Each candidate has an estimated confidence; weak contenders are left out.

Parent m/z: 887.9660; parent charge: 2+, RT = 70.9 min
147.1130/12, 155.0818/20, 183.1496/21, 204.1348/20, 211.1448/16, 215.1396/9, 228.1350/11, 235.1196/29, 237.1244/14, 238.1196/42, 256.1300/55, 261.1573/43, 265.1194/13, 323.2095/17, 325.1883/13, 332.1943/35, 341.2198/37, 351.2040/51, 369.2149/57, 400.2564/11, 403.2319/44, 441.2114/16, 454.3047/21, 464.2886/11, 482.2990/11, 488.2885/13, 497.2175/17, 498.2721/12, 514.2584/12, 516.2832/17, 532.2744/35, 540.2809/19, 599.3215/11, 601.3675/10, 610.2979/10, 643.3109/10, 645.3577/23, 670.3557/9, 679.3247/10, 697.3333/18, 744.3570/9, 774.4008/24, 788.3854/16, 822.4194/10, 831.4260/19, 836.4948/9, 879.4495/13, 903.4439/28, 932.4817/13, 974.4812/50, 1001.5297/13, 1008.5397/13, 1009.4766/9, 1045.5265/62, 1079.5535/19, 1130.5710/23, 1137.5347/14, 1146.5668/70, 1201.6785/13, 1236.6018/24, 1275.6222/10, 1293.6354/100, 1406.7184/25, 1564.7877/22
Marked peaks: 147.1130 is y1; 204.1348 is y2; 261.1573 is y3; 332.1943 is y4; 403.2319 is y5; 532.2744 is y6; 645.3577 is y7; 774.4008 is y8; 903.4439 is y9; 974.4812 is y10; 1045.5265 is y11; 1146.5668 is y12; 1293.6354 is y13; 1406.7184 is y14; 1564.7877 is y16; 831.4260 is y17(2+); 211.1448 is b2; 369.2149 is b4; 482.2990 is b5; 1001.5297 is b10; 1130.5710 is b11; 514.2584 is y6-H2O; 1275.6222 is y13-H2O; 822.4194 is y17-H2O(2+); 351.2040 is b4-H2O; 464.2886 is b5-H2O; 183.1496 is a2; 341.2198 is a4; 454.3047 is a5; 879.4495 is precursor-NH3(2+); 155.0818 is internal PG; 215.1396 is internal TI; 238.1196 is internal PGT-H2O; 256.1300 is internal PGT; 516.2832 is internal PGTIF
Best candidate: LPGTIFTAAEEIEAAGGK
Conf.: confident, 99%
PTMs: none | Elemental formula: C79H127N19O27 | Calculated monoisotopic mass: 1773.9149 Da | Bond coverage: 16 of 17 | Observed mass: 1773.917 Da

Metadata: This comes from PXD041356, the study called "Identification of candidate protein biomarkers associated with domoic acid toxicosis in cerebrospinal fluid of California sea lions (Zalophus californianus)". Origin (species): Zalophus californianus. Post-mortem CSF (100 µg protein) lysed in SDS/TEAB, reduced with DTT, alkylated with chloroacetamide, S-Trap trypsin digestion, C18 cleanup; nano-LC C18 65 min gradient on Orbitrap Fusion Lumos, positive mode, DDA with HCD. Sample conditions: material: cerebrospinal fluid; setting: stranded animals in rehabilitation, collected post-mortem. enzyme=trypsin. Recorded on Orbitrap Fusion Lumos.